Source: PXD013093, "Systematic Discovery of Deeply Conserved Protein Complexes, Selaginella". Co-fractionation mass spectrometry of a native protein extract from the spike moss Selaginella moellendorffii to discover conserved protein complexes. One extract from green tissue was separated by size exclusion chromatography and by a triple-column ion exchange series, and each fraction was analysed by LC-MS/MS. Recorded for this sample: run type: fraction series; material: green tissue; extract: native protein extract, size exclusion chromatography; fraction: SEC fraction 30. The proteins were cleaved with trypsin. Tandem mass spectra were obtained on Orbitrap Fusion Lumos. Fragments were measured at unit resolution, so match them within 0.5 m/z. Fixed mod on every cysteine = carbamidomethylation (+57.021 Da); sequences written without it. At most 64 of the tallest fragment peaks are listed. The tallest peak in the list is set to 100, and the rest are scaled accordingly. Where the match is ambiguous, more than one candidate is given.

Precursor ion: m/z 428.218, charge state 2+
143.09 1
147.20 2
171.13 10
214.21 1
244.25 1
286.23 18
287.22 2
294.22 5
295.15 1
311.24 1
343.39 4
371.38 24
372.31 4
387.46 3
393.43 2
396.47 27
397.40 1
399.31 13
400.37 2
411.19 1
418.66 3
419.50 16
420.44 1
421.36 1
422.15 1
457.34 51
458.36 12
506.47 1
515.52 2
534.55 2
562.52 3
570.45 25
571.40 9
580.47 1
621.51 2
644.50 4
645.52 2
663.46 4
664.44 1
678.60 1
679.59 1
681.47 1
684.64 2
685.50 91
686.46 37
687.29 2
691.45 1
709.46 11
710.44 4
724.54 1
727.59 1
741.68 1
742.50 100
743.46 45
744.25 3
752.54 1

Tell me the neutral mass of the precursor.
It is 854.421 Da, since (m/z − 1.00728) × 2 gives that value.

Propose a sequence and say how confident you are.
LGDIYM[Oxidation]K
Estimated confidence: 0.99
Other candidates: none close

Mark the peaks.
171.13  b2
286.23  b3
294.22  y2
343.39  y5²⁺
371.38  a4
399.31  b4
400.37  b4+i
419.50  p-H2O²⁺
457.34  y3
458.36  y3+i
562.52  b5
570.45  y4
571.40  y4+i
685.50  y5
686.46  y5+i
709.46  b6
710.44  b6+i
742.50  y6
743.46  y6+i

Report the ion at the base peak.
m/z 742.50: y6, the last 6 residues (GDIYMK), charge 1+.